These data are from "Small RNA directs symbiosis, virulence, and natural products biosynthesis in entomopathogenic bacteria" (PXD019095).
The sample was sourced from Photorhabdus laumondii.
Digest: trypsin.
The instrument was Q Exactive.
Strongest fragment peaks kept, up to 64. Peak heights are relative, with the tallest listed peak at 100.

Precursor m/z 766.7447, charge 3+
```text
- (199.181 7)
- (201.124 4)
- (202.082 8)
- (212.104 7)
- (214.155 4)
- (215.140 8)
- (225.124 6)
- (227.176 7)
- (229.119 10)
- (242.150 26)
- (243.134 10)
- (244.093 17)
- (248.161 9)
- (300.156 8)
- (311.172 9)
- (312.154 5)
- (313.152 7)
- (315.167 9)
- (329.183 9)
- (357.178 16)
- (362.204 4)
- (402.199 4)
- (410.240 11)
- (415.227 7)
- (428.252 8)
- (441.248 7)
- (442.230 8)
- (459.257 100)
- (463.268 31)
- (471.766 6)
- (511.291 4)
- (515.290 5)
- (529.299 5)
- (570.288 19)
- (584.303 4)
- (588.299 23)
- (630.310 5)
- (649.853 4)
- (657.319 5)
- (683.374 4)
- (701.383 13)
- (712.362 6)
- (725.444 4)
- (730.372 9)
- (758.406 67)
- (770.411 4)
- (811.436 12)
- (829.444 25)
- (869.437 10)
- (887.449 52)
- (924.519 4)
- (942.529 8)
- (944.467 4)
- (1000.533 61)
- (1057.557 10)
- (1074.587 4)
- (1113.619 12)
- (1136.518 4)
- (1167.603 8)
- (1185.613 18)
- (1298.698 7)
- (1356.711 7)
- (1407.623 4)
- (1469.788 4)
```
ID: IQSVTGSGVIDQIIEGLEPNTK
Assignment confidence: 0.99
PTMs: none | Formula: C99H168N26O36 | Organism: Photorhabdus laumondii
Fragment annotation: 199.18 is int. II-CO, 201.12 is int. VT, 202.08 is int. GSG, 212.10 is int. PN, 214.16 is a2, 215.14 is int. IE-CO, 225.12 is b2-NH3, 227.18 is int. II, 229.12 is int. ID, 242.15 is b2, 243.13 is int. IE, 244.09 is int. DQ, 248.16 is y2, 300.16 is int. IEG, 311.17 is b3-H2O, 312.15 is b3-NH3, 313.15 is int. PNT, 315.17 is int. QSV, 329.18 is b3, 357.18 is int. IDQ, 362.20 is y3, 410.24 is b4-H2O, 428.25 is b4, 441.25 is y4-H2O, 442.23 is y4-NH3, 459.26 is y4, 511.29 is b5-H2O, 529.30 is b5, 570.29 is y5-H2O, 588.30 is y5, 683.37 is y6-H2O, 701.38 is y6, 712.36 is b8-H2O, 730.37 is b8, 758.41 is y7, 811.44 is b9-H2O, 829.44 is b9, 869.44 is y8-H2O, 887.45 is y8, 924.52 is b10-H2O, 942.53 is b10, 1000.53 is y9, 1057.56 is b11, 1113.62 is y10, 1167.60 is b12-H2O, 1185.61 is b12, 1298.70 is b13, 1356.71 is y12, 1469.79 is y13